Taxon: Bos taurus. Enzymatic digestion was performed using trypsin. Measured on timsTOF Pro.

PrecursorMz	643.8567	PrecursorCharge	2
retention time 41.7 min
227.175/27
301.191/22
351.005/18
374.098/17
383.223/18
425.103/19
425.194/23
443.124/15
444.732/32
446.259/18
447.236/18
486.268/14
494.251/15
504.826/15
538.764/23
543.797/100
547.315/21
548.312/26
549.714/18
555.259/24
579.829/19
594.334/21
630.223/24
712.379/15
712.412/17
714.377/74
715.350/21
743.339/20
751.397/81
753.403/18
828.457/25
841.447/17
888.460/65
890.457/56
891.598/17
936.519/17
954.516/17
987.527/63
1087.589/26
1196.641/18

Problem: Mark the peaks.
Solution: y4 (446.26), y5 (547.32), y7 (751.40), y8 (888.46), y8(2+) (444.73), y9 (987.53), y10(2+) (543.80), b8 (841.45), b9-H2O (936.52)

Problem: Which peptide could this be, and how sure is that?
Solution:
1. TVVVHGFTLGEK [99%]

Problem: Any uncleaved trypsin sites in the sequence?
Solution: Zero missed sites.